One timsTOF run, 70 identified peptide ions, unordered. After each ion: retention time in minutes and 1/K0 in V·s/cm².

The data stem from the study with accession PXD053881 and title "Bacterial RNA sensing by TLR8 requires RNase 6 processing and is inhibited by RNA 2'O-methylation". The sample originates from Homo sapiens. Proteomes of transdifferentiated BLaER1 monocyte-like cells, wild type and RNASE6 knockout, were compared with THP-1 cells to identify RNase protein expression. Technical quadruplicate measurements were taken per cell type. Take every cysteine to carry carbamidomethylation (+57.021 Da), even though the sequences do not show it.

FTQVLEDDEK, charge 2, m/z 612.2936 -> 1/K0 0.916, RT 26.8 min
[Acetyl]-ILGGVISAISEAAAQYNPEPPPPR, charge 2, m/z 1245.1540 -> 1/K0 1.401, RT 95.3 min
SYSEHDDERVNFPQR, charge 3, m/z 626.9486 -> 1/K0 0.867, RT 20.4 min
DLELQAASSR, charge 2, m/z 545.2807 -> 1/K0 0.866, RT 27.4 min
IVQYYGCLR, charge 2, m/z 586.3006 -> 1/K0 0.893, RT 36.6 min
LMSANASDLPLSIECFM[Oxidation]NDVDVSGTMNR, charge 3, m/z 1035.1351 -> 1/K0 1.015, RT 92.0 min
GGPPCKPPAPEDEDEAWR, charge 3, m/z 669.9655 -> 1/K0 0.861, RT 33.6 min
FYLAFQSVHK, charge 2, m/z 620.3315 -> 1/K0 0.944, RT 50.7 min
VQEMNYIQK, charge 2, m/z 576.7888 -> 1/K0 0.881, RT 23.0 min
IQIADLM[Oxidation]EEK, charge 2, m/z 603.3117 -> 1/K0 0.909, RT 41.9 min
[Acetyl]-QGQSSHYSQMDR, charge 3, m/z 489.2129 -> 1/K0 0.772, RT 23.0 min
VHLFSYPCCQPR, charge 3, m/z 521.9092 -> 1/K0 0.786, RT 40.4 min
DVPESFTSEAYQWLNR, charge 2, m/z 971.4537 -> 1/K0 1.118, RT 86.1 min
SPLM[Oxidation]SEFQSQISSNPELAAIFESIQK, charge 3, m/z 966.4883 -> 1/K0 1.017, RT 94.6 min
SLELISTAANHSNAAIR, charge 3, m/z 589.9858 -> 1/K0 0.886, RT 46.4 min
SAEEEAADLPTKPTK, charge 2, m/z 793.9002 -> 1/K0 1.034, RT 19.5 min
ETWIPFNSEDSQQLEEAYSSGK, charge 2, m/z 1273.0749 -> 1/K0 1.288, RT 78.7 min
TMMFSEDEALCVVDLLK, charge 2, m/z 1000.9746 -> 1/K0 1.183, RT 91.3 min
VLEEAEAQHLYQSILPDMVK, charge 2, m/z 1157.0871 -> 1/K0 1.329, RT 81.7 min
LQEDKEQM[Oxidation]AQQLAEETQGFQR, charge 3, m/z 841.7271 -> 1/K0 0.932, RT 47.5 min
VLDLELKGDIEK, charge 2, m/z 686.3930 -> 1/K0 0.988, RT 50.9 min
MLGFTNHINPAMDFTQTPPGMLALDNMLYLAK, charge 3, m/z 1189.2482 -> 1/K0 1.147, RT 93.6 min
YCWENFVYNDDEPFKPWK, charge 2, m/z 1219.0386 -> 1/K0 1.282, RT 81.8 min
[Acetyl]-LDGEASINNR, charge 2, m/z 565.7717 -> 1/K0 0.879, RT 23.4 min
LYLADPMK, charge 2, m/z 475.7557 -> 1/K0 0.847, RT 46.2 min
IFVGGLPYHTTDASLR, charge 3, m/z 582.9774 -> 1/K0 0.845, RT 58.5 min
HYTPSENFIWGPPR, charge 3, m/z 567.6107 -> 1/K0 0.832, RT 56.6 min
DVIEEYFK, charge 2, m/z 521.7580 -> 1/K0 0.871, RT 64.4 min
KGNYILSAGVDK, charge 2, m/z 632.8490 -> 1/K0 0.924, RT 23.5 min
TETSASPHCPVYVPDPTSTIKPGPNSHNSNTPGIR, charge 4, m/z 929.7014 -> 1/K0 1.041, RT 46.2 min
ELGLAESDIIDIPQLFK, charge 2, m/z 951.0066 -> 1/K0 1.130, RT 91.5 min
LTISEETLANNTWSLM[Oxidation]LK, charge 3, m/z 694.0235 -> 1/K0 0.863, RT 76.0 min
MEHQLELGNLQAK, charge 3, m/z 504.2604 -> 1/K0 0.786, RT 36.7 min
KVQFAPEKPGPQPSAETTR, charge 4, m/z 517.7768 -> 1/K0 0.857, RT 18.9 min
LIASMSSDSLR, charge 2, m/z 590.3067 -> 1/K0 0.928, RT 37.3 min
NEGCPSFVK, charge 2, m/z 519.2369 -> 1/K0 0.837, RT 17.4 min
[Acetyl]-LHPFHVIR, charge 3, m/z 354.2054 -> 1/K0 0.726, RT 35.0 min
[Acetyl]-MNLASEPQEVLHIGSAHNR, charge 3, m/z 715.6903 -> 1/K0 0.965, RT 65.5 min
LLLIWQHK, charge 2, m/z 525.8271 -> 1/K0 0.864, RT 52.9 min
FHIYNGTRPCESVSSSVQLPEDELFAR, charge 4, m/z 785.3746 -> 1/K0 0.918, RT 73.4 min
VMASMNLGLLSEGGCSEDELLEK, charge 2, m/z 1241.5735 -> 1/K0 1.303, RT 82.7 min
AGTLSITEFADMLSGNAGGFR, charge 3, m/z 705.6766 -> 1/K0 0.941, RT 91.2 min
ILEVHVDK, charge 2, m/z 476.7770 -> 1/K0 0.838, RT 19.3 min
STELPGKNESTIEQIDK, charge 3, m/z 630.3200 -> 1/K0 0.818, RT 32.5 min
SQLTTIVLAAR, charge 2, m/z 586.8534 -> 1/K0 0.896, RT 57.9 min
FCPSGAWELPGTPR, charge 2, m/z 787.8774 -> 1/K0 0.997, RT 67.1 min
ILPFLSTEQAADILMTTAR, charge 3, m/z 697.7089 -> 1/K0 0.941, RT 91.2 min
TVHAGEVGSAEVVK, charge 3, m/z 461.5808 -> 1/K0 0.805, RT 14.6 min
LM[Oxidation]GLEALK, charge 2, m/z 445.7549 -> 1/K0 0.819, RT 37.1 min
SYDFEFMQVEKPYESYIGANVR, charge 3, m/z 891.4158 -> 1/K0 0.954, RT 80.6 min
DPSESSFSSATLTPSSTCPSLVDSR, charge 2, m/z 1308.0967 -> 1/K0 1.328, RT 67.1 min
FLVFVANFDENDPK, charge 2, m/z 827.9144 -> 1/K0 1.091, RT 80.3 min
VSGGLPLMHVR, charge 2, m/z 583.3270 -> 1/K0 0.931, RT 39.4 min
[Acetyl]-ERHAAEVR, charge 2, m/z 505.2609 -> 1/K0 0.844, RT 7.0 min
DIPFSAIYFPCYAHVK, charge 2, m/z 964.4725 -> 1/K0 1.205, RT 82.1 min
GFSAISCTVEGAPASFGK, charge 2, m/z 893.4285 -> 1/K0 1.079, RT 65.9 min
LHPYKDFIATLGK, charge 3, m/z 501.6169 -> 1/K0 0.802, RT 50.3 min
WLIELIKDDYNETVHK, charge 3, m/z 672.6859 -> 1/K0 0.927, RT 76.4 min
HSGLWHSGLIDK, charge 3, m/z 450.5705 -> 1/K0 0.768, RT 26.7 min
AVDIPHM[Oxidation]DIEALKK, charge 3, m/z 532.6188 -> 1/K0 0.793, RT 36.7 min
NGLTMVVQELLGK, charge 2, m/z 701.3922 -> 1/K0 0.966, RT 90.4 min
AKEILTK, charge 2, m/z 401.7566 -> 1/K0 0.768, RT 5.8 min
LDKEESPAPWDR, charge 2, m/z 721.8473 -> 1/K0 0.976, RT 26.3 min
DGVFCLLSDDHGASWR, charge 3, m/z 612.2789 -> 1/K0 0.870, RT 76.3 min
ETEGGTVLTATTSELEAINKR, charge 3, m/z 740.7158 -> 1/K0 0.954, RT 70.5 min
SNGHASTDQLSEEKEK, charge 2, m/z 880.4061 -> 1/K0 1.121, RT 6.2 min
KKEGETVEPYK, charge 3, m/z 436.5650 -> 1/K0 0.732, RT 6.1 min
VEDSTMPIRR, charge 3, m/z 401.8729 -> 1/K0 0.722, RT 12.7 min
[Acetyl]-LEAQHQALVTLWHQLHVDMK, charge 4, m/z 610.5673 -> 1/K0 0.839, RT 83.1 min
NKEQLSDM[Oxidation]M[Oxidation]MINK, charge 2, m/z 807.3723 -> 1/K0 1.020, RT 14.5 min